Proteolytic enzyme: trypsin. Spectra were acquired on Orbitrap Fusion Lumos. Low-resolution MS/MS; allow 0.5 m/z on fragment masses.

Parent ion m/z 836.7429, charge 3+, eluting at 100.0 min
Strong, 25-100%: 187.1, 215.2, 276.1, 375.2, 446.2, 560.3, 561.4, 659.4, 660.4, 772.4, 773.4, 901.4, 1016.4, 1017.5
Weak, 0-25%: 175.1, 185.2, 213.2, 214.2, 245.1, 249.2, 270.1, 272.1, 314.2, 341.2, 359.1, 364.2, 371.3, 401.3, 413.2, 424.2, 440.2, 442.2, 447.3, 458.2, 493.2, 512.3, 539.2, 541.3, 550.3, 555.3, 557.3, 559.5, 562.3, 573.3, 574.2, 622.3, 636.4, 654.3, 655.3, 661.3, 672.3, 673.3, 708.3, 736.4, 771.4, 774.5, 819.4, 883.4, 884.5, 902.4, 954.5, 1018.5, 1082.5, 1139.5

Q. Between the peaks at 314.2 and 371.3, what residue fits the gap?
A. The gap is 57.1, which matches glycine (G), residue mass 57.0.

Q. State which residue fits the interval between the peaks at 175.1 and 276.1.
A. A residue mass of 101.0, that of threonine (T), matches the observed gap of 101.0.

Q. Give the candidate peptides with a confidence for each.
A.
  VDVGSTLVESAGETM(ox)DEIVNAVTR (prob. 99%)

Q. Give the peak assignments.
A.
* 175.1 = y1
* 276.1 = y2
* 375.2 = y3
* 446.2 = y4
* 560.3 = y5
* 659.4 = y6
* 772.4 = y7
* 901.4 = y8
* 1016.4 = y9
* 215.2 = b2
* 314.2 = b3
* 371.3 = b4
* 458.2 = b5
* 672.3 = b7
* 771.4 = b8
* 440.2 = b5-18
* 541.3 = b6-18
* 654.3 = b7-18
* 187.1 = a2
* 447.3 = y4 M+1
* 561.4 = y5 M+1
* 655.3 = b7-18 M+1
* 660.4 = y6 M+1

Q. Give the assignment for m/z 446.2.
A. The peak at m/z 446.2 belongs to y4, i.e. the last 4 residues (AVTR), charge 1+.

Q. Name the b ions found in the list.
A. b2, b3, b4, b5, b7 and b8.